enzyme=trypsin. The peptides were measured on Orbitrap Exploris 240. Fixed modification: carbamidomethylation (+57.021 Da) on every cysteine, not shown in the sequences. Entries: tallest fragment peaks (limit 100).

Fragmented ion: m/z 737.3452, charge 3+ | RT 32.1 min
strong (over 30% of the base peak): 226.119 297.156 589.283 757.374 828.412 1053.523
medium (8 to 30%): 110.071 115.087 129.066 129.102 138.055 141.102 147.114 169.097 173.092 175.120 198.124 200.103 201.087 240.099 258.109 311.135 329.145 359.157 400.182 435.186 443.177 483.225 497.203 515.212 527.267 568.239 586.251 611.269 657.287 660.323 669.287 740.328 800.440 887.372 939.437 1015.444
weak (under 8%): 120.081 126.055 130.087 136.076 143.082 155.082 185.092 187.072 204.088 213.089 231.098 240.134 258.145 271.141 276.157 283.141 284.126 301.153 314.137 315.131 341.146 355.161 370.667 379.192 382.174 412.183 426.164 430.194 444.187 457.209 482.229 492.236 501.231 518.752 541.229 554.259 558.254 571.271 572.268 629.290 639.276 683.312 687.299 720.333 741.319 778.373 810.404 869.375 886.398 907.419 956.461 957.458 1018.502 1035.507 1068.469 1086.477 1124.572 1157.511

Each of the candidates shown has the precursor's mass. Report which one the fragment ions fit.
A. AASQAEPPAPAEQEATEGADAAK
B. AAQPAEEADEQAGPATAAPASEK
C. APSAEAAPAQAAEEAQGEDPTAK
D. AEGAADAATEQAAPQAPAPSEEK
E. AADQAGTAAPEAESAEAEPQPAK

Best fit: D
b and y ions matched to peaks: 4 for A, 6 for B, 3 for C, 23 for D and 4 for E.

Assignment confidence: 99%
Fragment matches: {"int(AA-CO)": 115.087, "int(GA)": 129.066, "y1-H2O": 129.102, "y1-NH3": 130.087, "int(AP-CO)": 141.102, "int(AA)": 143.082, "y1": 147.114, "int(AP)": 169.097, "a2": 173.092, "int(PS)": 185.092, "int(EG)": 187.072, "int(PQ-CO)": 198.124, "int(QA)": 200.103, "b2": 201.087, "int(TE-H2O)": 213.089, "int(PQ)": 226.119, "int(TE)": 231.098, "b3-H2O": 240.099, "int(AAP)": 240.134, "b3": 258.109, "y2-H2O": 258.145, "int(QAA)": 271.141, "y2": 276.157, "int(APQ)": 297.156, "a4": 301.153, "b4-H2O": 311.135, "int(PSE)": 314.137, "int(GAAD)": 315.131, "b4": 329.145, "int(TEQ-H2O)": 341.146, "int(TEQ)": 359.157, "y7++": 379.192, "b5-H2O": 382.174, "b5": 400.182, "int(ATEQ)": 430.194, "int(PSEE)": 443.177, "int(PAPSE)": 482.229, "y4": 492.236, "b6-H2O": 497.203, "b6": 515.212, "y10-NH3++": 518.752, "y10++": 527.267, "a7": 558.254, "b7-H2O": 568.239, "y5-H2O": 571.271, "b7": 586.251, "y5": 589.283, "int(PAPSEE)": 611.269, "a8": 629.290, "b8-H2O": 639.276, "b8": 657.287, "y6": 660.323, "b9-H2O": 740.328, "y7": 757.374, "y8-H2O": 810.404, "y8": 828.412, "b10-H2O": 869.375, "b10": 887.372, "y9-NH3": 939.437, "y9": 956.461, "y9 M+1": 957.458, "b11": 1015.444, "y10-H2O": 1035.507, "y10": 1053.523, "b12-H2O": 1068.469, "b12": 1086.477, "y11": 1124.572, "b13": 1157.511}